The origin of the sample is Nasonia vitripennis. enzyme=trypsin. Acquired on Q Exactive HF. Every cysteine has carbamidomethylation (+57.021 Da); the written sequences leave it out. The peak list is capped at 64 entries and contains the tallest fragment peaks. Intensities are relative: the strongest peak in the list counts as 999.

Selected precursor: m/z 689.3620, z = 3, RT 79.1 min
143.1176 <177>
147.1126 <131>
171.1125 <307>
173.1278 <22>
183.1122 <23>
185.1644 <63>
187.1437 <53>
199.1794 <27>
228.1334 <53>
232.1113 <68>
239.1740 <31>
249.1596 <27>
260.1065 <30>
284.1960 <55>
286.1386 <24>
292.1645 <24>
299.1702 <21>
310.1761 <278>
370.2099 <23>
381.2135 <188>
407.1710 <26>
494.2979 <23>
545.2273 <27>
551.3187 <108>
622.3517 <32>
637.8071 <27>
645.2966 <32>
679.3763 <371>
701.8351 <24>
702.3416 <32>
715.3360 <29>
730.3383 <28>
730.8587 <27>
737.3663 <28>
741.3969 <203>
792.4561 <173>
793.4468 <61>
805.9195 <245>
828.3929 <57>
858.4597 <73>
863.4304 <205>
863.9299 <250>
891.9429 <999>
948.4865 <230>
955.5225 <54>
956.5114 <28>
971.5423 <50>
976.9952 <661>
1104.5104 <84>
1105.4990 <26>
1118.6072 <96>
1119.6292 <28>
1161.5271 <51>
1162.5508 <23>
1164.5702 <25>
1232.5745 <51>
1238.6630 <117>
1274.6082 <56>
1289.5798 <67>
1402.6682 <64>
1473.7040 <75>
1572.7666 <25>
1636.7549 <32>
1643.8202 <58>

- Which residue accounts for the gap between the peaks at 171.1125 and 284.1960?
  Gap 113.0835: leucine or isoleucine (L/I), residue mass 113.0841.

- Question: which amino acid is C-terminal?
  It is lysine (K).

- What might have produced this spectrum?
  LGLGDESRPWYLGAGLAYK, 99%

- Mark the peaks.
  143.1176,a2
147.1126,y1
171.1125,b2
228.1334,internal GLG
284.1960,b3
286.1386,internal LGD
292.1645,y2-H2O
299.1702,internal LGAG
310.1761,y2
381.2135,y3
494.2979,y4
551.3187,y5
622.3517,y6
637.8071,b11^2
679.3763,y7
741.3969,y13^2
792.4561,y8
805.9195,y14^2
863.4304,y15^2
863.9299,y15^2+i
891.9429,y16^2
948.4865,y17^2
955.5225,y9
976.9952,y18^2
1238.6630,y11
1274.6082,b11
1572.7666,b15

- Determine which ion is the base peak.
  At m/z 891.9429: y16^2, corresponding to the last 16 residues (GDESRPWYLGAGLAYK), charge 2+.

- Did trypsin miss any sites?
  The peptide contains none.